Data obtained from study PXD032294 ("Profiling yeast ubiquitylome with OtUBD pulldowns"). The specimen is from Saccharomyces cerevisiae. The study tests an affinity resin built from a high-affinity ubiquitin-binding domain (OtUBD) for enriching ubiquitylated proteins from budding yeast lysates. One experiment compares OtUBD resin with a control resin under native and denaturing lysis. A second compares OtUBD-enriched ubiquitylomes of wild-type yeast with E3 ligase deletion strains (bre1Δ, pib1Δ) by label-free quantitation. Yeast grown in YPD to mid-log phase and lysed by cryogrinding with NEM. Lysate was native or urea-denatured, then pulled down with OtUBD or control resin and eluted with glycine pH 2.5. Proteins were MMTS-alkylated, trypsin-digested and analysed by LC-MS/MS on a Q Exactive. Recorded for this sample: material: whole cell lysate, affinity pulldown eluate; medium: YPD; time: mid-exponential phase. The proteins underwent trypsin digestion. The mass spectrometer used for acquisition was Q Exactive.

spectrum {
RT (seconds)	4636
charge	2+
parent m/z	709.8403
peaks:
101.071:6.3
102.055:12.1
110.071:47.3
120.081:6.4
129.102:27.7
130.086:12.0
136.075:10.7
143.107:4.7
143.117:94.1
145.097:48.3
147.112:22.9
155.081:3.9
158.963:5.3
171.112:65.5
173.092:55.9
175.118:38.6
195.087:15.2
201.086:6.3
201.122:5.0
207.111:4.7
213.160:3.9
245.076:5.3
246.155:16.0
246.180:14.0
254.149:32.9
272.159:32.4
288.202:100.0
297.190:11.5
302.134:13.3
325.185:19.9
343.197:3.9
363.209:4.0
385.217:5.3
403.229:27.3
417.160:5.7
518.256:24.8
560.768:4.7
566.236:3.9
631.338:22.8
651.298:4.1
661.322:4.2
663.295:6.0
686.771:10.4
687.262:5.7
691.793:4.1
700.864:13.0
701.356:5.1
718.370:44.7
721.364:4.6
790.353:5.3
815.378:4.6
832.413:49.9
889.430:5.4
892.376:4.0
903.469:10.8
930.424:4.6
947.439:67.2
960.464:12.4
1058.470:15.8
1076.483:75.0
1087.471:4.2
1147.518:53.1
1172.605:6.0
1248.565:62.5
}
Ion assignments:
- y1, 175.118
- y2, 288.202
- y3, 403.229
- y4, 518.256
- y5, 631.338
- y6, 718.370
- y7, 832.413
- y8, 947.439
- y9, 1076.483
- y10, 1147.518
- y11, 1248.565
- b2, 171.112
- b3, 272.159
- b4, 343.197
- y3-H2O, 385.217
- y7-NH3, 815.378
- y9-H2O, 1058.470
- b3-H2O, 254.149
- b4-H2O, 325.185
- a2, 143.117
- TA-CO internal, 145.097
- TA-H2O internal, 155.081
- TA internal, 173.092
- AE internal, 201.086
- VT internal, 201.122
- ED internal, 245.076
- TAE internal, 302.134
- TAED internal, 417.160
- Imm-E, 102.055
Peptide matches: {"AVTAEDNSLDDLR": "very high"}
Calculated mass: 1417.6685 Da; Precursor mass error: -1.7 ppm; Explained intensity: 75%; Bond coverage: 11 of 12; Species: Saccharomyces cerevisiae